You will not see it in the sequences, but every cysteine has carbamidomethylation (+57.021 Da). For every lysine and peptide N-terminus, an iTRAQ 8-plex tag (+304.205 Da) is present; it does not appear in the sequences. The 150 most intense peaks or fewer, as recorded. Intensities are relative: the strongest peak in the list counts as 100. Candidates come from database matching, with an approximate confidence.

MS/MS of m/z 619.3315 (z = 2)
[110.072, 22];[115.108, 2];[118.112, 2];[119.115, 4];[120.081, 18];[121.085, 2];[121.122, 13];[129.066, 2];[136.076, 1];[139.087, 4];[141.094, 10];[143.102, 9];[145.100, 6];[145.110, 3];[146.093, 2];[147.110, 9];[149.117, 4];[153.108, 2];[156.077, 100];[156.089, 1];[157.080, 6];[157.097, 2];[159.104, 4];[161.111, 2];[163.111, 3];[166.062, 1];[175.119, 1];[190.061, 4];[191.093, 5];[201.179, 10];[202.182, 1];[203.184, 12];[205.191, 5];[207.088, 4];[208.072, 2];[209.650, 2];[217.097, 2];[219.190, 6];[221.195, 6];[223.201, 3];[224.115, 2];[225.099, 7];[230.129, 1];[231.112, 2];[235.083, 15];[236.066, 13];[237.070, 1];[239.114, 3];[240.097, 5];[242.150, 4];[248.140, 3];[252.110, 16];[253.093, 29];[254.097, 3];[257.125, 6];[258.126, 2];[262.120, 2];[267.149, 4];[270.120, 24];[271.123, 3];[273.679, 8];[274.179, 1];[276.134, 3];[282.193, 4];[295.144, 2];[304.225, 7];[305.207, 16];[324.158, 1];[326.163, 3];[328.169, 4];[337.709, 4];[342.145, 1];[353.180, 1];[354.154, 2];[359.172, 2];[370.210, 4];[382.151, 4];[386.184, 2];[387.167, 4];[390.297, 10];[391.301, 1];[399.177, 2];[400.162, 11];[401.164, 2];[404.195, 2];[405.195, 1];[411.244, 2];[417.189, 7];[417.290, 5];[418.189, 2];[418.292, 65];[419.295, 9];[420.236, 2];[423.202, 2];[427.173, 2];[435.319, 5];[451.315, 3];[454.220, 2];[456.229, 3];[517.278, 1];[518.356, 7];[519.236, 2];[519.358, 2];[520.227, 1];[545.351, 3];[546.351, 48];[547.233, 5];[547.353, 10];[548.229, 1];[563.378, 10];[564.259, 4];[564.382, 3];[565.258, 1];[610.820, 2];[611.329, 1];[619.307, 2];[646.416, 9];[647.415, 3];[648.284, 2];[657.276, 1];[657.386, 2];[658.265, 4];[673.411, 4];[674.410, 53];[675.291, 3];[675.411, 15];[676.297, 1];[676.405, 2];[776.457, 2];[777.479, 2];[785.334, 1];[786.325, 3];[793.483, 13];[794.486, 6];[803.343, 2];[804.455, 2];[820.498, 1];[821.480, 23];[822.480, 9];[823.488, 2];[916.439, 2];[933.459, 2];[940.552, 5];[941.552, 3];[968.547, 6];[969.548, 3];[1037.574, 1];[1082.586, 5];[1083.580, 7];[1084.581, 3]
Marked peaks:
156.08,y1
270.12,y2
417.19,y3
564.26,y4
418.29,b1
546.35,b2
674.41,b3
821.48,b4
968.55,b5
1082.59,b6
252.11,y2-H2O
253.09,y2-NH3
399.18,y3-H2O
400.16,y3-NH3
547.23,y4-NH3
675.29,y5-NH3
803.34,y6-NH3
657.39,b3-NH3
804.46,b4-NH3
390.30,a1
518.36,a2
646.42,a3
793.48,a4
940.55,a5
610.82,prec-NH3++
248.14,int QF-CO
257.13,int QQ
262.12,int FN
267.15,int FF-CO
276.13,int QF
295.14,int FF
404.20,int QQF
423.20,int QFF
110.07,imm(H)
115.11,reporter ion
118.11,reporter ion
119.12,reporter ion
121.12,reporter ion
157.08,y1 iso1
254.10,y2-NH3 iso1
258.13,int QQ iso1
271.12,y2 iso1
391.30,a1 iso1
401.16,y3-NH3 iso1
405.20,int QQF iso1
418.19,y3 iso1
419.30,b1 iso1
519.36,a2 iso1
547.35,b2 iso1
565.26,y4 iso1
647.42,a3 iso1
675.41,b3 iso1
676.30,y5-NH3 iso1
794.49,a4 iso1
822.48,b4 iso1
823.49,b4 iso2
941.55,a5 iso1
969.55,b5 iso1
Peptide candidates:
1. LQQFFNH, secure, 99%
Modified residues: only the fixed ones | Observed mass: 1236.648 Da | Residues whose order the peaks leave open: none

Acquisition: Species of origin: Sus scrofa domesticus. Experimental condition: run type: fraction series; strain: Duroc x Landrace x Large White crossbred; material: longissimus dorsi skeletal muscle; multiplexed diets: control (1.31% lysine), lysine deficiency (0.83% lysine), lysine rescue, pooled reference; fraction: 10. Digested with trypsin. Mass spectrometer: Orbitrap Fusion. Fragmentation method: HCD.